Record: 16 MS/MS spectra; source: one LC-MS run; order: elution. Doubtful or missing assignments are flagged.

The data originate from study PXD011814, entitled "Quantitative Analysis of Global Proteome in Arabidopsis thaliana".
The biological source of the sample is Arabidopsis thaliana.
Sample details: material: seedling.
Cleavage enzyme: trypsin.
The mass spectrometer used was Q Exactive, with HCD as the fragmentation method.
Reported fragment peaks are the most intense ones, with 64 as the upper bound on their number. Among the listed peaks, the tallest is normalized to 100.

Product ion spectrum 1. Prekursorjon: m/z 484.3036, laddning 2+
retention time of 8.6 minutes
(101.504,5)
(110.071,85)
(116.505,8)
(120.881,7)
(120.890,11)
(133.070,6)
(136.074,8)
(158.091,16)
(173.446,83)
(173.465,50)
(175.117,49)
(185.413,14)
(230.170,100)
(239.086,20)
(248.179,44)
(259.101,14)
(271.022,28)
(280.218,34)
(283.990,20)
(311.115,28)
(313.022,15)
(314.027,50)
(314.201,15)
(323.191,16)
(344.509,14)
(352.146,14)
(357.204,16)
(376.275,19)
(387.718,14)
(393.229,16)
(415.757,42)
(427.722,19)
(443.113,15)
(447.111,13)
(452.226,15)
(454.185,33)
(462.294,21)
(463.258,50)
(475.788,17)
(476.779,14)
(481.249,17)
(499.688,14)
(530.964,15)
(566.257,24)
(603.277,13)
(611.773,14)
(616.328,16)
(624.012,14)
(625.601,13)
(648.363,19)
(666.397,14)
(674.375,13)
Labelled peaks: -
Sequences that fit: none found

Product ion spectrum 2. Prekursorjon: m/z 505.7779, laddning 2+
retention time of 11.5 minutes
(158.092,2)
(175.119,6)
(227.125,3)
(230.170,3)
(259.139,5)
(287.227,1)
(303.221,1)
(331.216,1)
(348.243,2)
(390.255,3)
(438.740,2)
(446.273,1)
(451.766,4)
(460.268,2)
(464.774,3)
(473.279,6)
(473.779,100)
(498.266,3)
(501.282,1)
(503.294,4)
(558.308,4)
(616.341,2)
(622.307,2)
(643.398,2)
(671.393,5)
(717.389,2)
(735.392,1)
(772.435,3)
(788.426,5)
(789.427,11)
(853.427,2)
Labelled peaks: 175.12 -> y1 +R; 446.27 -> y4 +GLT; 331.22 -> b1 +(tmt)-T; 622.31 -> b4 +SM(ox)G; 735.39 -> b5 +L; 158.09 -> y1-NH3; 259.14 -> y2-NH3; 616.34 -> y6-CH4SO; 558.31 -> b4-CH4SO; 671.39 -> b5-CH4SO; 717.39 -> b5-H2O; 772.44 -> b6-CH4SO; 303.22 -> a1; 390.26 -> a2; 473.78 -> p-CH4SO++; 230.17 -> tag ion
Sequences that fit: {"(tmt)-TSM(ox)GLTR": "fairly high"}

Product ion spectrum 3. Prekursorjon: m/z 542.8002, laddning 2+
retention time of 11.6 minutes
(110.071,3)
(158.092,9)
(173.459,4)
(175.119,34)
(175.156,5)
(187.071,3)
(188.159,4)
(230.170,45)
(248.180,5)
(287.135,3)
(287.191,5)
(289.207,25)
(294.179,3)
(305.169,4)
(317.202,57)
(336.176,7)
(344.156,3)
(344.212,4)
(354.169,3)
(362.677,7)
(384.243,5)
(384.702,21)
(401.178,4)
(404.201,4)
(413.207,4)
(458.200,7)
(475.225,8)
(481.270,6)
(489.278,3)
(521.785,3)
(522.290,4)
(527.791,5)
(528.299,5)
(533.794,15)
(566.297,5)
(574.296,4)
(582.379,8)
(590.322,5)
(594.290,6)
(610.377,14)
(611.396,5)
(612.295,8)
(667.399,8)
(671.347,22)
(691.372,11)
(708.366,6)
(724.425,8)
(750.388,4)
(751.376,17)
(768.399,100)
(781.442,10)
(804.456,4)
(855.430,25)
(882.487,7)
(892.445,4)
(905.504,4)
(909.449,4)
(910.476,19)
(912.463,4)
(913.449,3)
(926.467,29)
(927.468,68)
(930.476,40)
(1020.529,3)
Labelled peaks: 175.12 -> y1 +R; 475.23 -> y5; 574.30 -> y6 +V; 671.35 -> y7 +P; 336.18 -> y7++; 768.40 -> y8 +P; 384.70 -> y8++; 317.20 -> b1 +(tmt)-S; 610.38 -> b4 +PPV; 667.40 -> b5 +G; 724.43 -> b6 +G; 781.44 -> b7 +G; 910.48 -> b8 +E; 158.09 -> y1-NH3; 287.14 -> y2-NH3; 344.16 -> y3-NH3; 401.18 -> y4-NH3; 458.20 -> y5-NH3; 750.39 -> y8-H2O; 751.38 -> y8-NH3; 289.21 -> a1; 582.38 -> a4; 882.49 -> a8; 533.79 -> p-H2O++; 187.07 -> internal-GE; 294.18 -> internal-PPV; 230.17 -> tag ion
Sequences that fit: {"(tmt)-SPPVGGGER": "high"}

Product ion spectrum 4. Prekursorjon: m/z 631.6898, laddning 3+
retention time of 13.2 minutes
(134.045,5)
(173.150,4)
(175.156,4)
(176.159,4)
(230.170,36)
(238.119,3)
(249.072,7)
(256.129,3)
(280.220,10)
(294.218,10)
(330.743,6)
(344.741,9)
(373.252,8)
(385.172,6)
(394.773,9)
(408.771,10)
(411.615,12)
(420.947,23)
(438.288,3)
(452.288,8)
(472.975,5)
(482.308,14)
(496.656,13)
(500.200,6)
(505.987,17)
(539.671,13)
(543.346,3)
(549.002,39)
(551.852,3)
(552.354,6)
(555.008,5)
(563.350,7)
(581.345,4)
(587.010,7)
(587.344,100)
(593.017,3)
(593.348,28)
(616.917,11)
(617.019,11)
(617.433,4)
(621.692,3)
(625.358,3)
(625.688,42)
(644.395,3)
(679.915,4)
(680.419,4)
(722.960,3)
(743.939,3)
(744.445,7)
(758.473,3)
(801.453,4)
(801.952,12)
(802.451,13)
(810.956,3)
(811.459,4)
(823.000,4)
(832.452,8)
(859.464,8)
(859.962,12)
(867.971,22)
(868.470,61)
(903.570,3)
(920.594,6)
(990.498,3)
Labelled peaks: 134.05 -> y1 +D; 249.07 -> y2 +D; 990.50 -> y7; 294.22 -> b1++ +(tmt)-K(tmt); 344.74 -> b2++ +T; 373.25 -> b3++ +G; 408.77 -> b4++ +A; 903.57 -> b5 +S; 452.29 -> b5++; 722.96 -> b8++ +K(tmt)PS; 758.47 -> b9++ +A; 823.00 -> b10++ +E; 625.69 -> p-H2O+++; 230.17 -> tag ion
Sequences that fit: {"(tmt)-K(tmt)TGASK(tmt)PSAEDD": "high"}

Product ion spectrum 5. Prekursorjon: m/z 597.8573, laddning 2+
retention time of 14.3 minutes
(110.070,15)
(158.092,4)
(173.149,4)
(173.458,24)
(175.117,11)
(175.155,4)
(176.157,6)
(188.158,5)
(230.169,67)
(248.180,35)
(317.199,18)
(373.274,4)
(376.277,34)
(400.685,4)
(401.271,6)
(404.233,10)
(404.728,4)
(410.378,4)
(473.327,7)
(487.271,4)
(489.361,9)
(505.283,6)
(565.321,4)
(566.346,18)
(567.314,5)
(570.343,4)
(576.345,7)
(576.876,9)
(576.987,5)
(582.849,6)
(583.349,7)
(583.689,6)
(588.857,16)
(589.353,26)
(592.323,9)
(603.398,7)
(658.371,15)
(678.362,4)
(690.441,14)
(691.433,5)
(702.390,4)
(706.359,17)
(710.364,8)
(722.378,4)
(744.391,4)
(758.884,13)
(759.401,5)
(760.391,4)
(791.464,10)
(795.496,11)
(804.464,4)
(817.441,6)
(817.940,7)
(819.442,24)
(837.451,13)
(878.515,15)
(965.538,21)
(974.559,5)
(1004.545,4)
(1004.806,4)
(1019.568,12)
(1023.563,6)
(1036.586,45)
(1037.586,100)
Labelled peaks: 376.28 -> y1 +K(tmt); 489.36 -> y2 +L; 603.40 -> y3 +N; 690.44 -> y4 +S; 878.52 -> y6 +ST; 317.20 -> b1 +(tmt)-S; 404.23 -> b2 +S; 505.28 -> b3 +T; 592.32 -> b4 +S; 706.36 -> b5 +N; 819.44 -> b6 +L; 487.27 -> b3-H2O; 678.36 -> a5; 588.86 -> p-H2O++; 589.35 -> p-NH3++; 230.17 -> tag ion
Sequences that fit: {"(tmt)-SSTSNLK(tmt)": "medium"}

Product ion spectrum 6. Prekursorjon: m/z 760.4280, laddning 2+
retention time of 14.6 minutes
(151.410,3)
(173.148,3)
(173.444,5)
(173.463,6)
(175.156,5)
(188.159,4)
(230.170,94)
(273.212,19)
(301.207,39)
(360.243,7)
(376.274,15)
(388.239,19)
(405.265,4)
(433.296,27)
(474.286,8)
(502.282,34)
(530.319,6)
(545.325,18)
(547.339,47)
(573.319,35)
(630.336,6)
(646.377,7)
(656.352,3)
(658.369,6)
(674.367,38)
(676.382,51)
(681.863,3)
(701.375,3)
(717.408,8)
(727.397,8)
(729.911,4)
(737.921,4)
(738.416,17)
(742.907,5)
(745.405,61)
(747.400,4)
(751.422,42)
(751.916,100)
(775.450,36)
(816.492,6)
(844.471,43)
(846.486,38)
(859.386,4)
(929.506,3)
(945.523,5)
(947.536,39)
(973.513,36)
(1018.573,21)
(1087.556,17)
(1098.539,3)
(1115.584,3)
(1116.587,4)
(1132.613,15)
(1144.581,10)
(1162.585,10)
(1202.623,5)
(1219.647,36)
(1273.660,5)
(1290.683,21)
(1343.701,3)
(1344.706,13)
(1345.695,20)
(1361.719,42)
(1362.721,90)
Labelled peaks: 376.27 -> y1 +K(tmt); 433.30 -> y2 +G; 547.34 -> y3 +N; 676.38 -> y4 +E; 775.45 -> y5 +V; 846.49 -> y6 +A; 947.54 -> y7 +T; 1018.57 -> y8 +A; 1132.61 -> y9 +N; 1219.65 -> y10 +S; 301.21 -> b1 +(tmt)-A; 388.24 -> b2 +S; 502.28 -> b3 +N; 573.32 -> b4 +A; 674.37 -> b5 +T; 745.41 -> b6 +A; 844.47 -> b7 +V; 973.51 -> b8 +E; 1087.56 -> b9 +N; 1144.58 -> b10 +G; 658.37 -> y4-H2O; 1115.58 -> y9-NH3; 1202.62 -> y10-NH3; 656.35 -> b5-H2O; 727.40 -> b6-H2O; 273.21 -> a1; 360.24 -> a2; 474.29 -> a3; 545.33 -> a4; 717.41 -> a6; 945.52 -> a8; 1116.59 -> a10; 751.42 -> p-H2O++; 751.92 -> p-NH3++; 230.17 -> tag ion
Sequences that fit: {"(tmt)-ASNATAVENGK(tmt)": "high"}

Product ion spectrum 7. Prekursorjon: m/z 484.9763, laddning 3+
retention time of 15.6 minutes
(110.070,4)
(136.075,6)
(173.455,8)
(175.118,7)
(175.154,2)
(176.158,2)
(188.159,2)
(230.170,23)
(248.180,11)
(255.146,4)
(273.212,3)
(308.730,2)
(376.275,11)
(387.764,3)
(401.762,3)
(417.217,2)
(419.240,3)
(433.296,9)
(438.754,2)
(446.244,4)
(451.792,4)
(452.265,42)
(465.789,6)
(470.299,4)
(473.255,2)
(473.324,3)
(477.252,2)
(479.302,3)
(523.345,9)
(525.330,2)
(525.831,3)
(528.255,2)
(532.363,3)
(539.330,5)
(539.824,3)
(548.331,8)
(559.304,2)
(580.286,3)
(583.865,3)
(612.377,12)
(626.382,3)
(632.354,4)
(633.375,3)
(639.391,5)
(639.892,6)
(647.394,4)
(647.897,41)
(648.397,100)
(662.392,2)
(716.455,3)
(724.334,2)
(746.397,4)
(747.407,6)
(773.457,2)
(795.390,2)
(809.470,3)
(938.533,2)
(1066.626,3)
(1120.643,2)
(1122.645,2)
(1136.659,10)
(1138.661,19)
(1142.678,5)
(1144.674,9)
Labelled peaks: 376.28 -> y1 +K(tmt); 523.35 -> y2 +F; 809.47 -> y5 +GTQ; 583.87 -> y6++ +K(tmt); 401.76 -> b4++; 465.79 -> b5++ +Q; 539.33 -> b6++ +F; 479.30 -> p-NH3+++; 230.17 -> tag ion
Sequences that fit: {"(tmt)-GK(tmt)GTQFK(tmt)": "medium"}

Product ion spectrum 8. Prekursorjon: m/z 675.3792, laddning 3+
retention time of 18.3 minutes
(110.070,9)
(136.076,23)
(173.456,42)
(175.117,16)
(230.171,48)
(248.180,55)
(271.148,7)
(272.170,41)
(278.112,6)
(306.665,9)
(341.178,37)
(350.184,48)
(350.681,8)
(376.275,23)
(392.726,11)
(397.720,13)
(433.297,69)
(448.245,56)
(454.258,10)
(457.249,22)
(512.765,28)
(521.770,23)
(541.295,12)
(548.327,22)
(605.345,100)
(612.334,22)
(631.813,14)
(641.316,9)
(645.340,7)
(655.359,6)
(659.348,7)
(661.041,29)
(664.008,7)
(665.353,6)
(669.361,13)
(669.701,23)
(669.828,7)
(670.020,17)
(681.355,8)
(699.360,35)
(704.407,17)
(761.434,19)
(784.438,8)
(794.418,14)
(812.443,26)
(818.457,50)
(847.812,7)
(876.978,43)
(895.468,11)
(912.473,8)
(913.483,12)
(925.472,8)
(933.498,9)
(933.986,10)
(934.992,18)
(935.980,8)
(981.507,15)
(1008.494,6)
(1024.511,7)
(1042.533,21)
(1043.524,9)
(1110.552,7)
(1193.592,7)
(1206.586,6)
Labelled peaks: -
Sequences that fit: no peptide assigned

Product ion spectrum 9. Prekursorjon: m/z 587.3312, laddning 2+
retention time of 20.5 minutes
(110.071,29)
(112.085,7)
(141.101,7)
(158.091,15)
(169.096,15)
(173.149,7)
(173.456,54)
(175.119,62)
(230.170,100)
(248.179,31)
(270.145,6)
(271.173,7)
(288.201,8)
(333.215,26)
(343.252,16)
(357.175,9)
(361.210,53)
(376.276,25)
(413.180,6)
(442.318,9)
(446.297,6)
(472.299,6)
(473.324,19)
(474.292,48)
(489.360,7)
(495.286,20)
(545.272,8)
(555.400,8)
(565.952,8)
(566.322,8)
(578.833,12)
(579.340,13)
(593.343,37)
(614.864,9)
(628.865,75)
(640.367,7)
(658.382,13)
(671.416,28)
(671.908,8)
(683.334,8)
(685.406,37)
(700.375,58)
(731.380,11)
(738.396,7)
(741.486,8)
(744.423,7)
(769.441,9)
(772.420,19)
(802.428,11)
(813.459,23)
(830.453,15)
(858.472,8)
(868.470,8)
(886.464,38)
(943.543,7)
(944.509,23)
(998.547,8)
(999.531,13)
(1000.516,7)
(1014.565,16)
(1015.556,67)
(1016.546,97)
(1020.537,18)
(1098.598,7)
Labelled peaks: 175.12 -> y1 +R; 288.20 -> y2 +L; 700.38 -> y6; 813.46 -> y7 +L; 361.21 -> b1 +(tmt)-M; 474.29 -> b2 +L; 658.38 -> b4 +PS; 772.42 -> b5 +N; 886.46 -> b6 +N; 999.53 -> b7 +L; 158.09 -> y1-NH3; 271.17 -> y2-NH3; 683.33 -> y6-NH3; 640.37 -> b4-H2O; 868.47 -> b6-H2O; 333.22 -> a1; 446.30 -> a2; 744.42 -> a5; 858.47 -> a6; 413.18 -> internal-PSNN; 112.09 -> imm. R-NH3; 230.17 -> tag ion
Sequences that fit: {"(tmt)-MLPSNNLR": "medium"}

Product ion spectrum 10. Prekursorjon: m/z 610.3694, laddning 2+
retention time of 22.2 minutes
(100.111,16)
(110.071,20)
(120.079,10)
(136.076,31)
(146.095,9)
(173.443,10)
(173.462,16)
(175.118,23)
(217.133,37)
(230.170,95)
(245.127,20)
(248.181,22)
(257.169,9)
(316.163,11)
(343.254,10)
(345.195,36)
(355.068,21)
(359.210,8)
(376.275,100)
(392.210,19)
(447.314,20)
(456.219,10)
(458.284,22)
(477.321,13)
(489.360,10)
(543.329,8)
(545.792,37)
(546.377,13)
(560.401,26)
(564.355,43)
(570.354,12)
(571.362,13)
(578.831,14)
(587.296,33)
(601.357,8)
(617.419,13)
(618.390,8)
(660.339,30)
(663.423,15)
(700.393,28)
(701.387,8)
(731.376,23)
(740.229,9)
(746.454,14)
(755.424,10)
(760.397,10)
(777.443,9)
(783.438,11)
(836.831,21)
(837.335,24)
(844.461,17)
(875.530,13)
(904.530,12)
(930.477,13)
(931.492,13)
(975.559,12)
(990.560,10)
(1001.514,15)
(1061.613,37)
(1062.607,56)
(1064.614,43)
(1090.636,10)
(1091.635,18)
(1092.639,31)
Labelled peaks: 376.28 -> y1 +K(tmt); 489.36 -> y2 +I; 560.40 -> y3 +A; 875.53 -> y6 +LSD; 345.20 -> b1 +(tmt)-D; 458.28 -> b2 +L; 660.34 -> b4 +SD; 731.38 -> b5 +A; 844.46 -> b6 +I; 601.36 -> p-H2O++; 230.17 -> tag ion
Sequences that fit: {"(tmt)-DLSDAIK(tmt)": "medium"}

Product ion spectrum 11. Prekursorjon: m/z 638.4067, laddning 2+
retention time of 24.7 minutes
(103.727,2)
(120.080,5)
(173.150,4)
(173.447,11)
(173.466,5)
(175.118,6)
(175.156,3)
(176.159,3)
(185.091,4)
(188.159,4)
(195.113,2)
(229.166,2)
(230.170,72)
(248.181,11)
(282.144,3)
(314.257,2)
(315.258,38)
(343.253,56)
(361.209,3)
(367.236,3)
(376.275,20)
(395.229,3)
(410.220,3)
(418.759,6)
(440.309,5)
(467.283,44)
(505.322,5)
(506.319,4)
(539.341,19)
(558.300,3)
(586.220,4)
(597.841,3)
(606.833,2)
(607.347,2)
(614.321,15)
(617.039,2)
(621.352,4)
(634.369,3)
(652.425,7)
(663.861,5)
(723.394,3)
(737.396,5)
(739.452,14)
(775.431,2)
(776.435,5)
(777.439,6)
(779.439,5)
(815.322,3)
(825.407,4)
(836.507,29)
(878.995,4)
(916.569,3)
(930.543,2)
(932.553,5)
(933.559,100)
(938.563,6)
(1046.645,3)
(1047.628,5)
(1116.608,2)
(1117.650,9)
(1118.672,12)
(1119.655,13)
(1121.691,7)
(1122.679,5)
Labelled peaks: 376.28 -> y1 +K(tmt); 539.34 -> y2 +Y; 652.43 -> y3 +I; 739.45 -> y4 +S; 836.51 -> y5 +P; 418.76 -> y5++; 933.56 -> y6 +P; 467.28 -> y6++; 343.25 -> b1 +(tmt)-L; 440.31 -> b2 +P; 315.26 -> a1; 185.09 -> internal-PS; 195.11 -> internal-PP; 282.14 -> internal-PPS; 395.23 -> internal-PPSI; 230.17 -> tag ion
Sequences that fit: {"(tmt)-LPPSIYK(tmt)": "fairly high"}

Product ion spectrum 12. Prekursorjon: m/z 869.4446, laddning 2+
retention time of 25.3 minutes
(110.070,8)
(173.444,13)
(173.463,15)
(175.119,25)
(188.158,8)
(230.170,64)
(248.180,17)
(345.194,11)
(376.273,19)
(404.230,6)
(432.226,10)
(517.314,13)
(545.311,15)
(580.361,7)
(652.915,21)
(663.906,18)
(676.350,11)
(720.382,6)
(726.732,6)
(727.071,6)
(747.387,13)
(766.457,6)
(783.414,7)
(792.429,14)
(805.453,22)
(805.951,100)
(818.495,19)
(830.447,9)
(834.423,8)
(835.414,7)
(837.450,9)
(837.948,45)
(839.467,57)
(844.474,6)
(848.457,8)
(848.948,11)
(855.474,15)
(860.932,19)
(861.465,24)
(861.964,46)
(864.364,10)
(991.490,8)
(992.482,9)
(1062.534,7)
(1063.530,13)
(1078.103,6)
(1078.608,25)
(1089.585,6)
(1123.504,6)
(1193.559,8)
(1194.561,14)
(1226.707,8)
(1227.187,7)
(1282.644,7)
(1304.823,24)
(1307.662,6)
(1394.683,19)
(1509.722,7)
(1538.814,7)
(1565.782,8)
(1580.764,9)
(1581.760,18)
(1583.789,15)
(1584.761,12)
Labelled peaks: 175.12 -> y1 +R; 991.49 -> y9; 1062.53 -> y10 +A; 345.19 -> b1 +(tmt)-D; 432.23 -> b2 +S; 545.31 -> b3 +L; 676.35 -> b4 +M; 747.39 -> b5 +A; 834.42 -> b6 +S; 1193.56 -> b9 +C(cam)QA; 404.23 -> a2; 517.31 -> a3; 860.93 -> p-NH3++; 230.17 -> tag ion
Sequences that fit: {"(tmt)-DSLMASC(cam)QASLIGR": "high"}

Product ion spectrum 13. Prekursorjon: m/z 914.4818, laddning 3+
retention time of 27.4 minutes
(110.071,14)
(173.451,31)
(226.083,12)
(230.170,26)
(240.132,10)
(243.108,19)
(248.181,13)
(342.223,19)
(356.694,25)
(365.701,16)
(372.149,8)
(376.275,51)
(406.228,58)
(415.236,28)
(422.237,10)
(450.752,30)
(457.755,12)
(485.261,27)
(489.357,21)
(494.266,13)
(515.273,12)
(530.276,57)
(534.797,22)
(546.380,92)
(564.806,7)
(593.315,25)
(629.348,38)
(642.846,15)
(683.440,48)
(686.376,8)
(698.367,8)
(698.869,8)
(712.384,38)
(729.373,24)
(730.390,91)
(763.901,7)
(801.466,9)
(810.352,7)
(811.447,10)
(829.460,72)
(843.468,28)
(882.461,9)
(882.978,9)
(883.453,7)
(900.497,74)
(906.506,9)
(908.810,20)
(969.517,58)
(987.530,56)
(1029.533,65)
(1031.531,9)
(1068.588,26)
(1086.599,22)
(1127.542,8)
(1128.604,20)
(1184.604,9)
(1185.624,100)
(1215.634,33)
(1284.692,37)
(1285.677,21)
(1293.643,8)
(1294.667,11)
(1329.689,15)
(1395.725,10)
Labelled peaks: 376.28 -> y1 +K(tmt); 489.36 -> y2 +I; 546.38 -> y3 +G; 683.44 -> y4 +H; 342.22 -> y4++; 843.47 -> y5 +C(cam); 422.24 -> y5++; 457.76 -> y6++ +A; 1029.53 -> y7 +D; 515.27 -> y7++; 1128.60 -> y8 +V; 564.81 -> y8++; 1185.62 -> y9 +G; 593.32 -> y9++; 1284.69 -> y10 +V; 642.85 -> y10++; 763.90 -> y12++ +NQ; 530.28 -> b4; 629.35 -> b5 +V; 730.39 -> b6 +T; 829.46 -> b7 +V; 900.50 -> b8 +A; 987.53 -> b9 +S; 1086.60 -> b10 +V; 1215.63 -> b11 +E; 1329.69 -> b12 +N; 1395.73 -> y11-NH3; 698.37 -> y11-NH3++; 712.38 -> b6-H2O; 811.45 -> b7-H2O; 969.52 -> b9-H2O; 1068.59 -> b10-H2O; 801.47 -> a7; 908.81 -> p-NH3+++; 243.11 -> internal-NQ; 372.15 -> internal-ENQ; 110.07 -> imm. H; 230.17 -> tag ion; 698.87 -> y11-NH3++ isotope
Sequences that fit: {"(tmt)-GGADVTVASVENQVGVDAC(cam)HGIK(tmt)": "high"}

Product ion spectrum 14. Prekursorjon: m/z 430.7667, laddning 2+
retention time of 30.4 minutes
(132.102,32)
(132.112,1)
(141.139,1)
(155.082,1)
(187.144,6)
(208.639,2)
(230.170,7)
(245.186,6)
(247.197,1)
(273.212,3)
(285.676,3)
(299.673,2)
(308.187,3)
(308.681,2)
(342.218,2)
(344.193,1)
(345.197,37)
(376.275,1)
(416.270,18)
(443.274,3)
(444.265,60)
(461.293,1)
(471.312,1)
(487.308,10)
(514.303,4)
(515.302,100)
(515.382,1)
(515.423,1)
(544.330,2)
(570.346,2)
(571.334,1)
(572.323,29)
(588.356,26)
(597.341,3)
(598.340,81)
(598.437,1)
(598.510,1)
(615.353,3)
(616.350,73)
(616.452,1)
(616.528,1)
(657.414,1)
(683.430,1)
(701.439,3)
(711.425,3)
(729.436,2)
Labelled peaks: -
Sequences that fit: unknown

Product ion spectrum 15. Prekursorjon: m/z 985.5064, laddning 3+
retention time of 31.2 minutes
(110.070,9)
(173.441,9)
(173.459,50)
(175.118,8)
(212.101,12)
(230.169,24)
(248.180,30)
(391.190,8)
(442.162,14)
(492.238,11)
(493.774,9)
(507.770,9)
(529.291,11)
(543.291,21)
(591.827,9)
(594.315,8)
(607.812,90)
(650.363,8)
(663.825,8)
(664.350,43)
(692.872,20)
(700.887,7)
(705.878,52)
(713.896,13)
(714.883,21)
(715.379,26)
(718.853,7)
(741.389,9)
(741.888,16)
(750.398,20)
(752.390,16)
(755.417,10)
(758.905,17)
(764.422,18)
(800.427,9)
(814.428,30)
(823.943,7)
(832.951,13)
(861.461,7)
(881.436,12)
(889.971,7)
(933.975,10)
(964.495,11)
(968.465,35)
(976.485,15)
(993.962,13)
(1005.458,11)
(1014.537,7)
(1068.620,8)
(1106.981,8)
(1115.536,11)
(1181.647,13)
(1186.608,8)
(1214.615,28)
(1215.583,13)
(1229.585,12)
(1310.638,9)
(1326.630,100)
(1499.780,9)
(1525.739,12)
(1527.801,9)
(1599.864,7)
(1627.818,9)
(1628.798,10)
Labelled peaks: -
Sequences that fit: no confident match

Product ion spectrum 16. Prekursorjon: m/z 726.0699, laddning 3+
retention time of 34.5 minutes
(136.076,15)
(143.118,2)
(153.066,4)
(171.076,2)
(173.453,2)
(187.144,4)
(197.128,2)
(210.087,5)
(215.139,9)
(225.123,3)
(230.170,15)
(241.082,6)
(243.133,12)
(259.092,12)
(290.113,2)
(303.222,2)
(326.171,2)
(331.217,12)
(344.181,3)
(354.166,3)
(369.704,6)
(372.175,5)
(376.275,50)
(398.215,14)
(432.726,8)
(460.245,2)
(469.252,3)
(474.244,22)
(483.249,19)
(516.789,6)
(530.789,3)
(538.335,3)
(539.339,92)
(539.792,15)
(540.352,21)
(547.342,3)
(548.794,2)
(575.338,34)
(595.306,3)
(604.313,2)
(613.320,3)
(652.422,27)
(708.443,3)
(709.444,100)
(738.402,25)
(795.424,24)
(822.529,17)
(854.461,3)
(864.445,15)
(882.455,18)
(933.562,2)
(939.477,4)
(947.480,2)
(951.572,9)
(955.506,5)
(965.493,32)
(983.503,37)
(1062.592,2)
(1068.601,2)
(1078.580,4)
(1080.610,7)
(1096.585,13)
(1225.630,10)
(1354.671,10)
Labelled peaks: 376.28 -> y1 +K(tmt); 539.34 -> y2 +Y; 652.42 -> y3 +L; 709.44 -> y4 +G; 822.53 -> y5 +L; 951.57 -> y6 +E; 1080.61 -> y7 +E; 331.22 -> b1 +(tmt)-T; 575.34 -> b3 +PF; 738.40 -> b4 +Y; 795.42 -> b5 +G; 882.46 -> b6 +S; 983.50 -> b7 +T; 1096.59 -> b8 +L; 1225.63 -> b9 +E; 1354.67 -> b10 +E; 933.56 -> y6-H2O; 864.45 -> b6-H2O; 965.49 -> b7-H2O; 1078.58 -> b8-H2O; 303.22 -> a1; 547.34 -> a3; 854.46 -> a6; 955.51 -> a7; 187.14 -> internal-TL-CO; 197.13 -> internal-TL-H2O; 215.14 -> internal-TL; 225.12 -> internal-LE-H2O; 241.08 -> internal-EE-H2O; 243.13 -> internal-LE; 259.09 -> internal-EE; 326.17 -> internal-TLE-H2O; 344.18 -> internal-TLE; 354.17 -> internal-LEE-H2O; 372.18 -> internal-LEE; 136.08 -> imm. Y; 230.17 -> tag ion
Sequences that fit: {"(tmt)-TPFYGSTLEELGLYK(tmt)": "high"}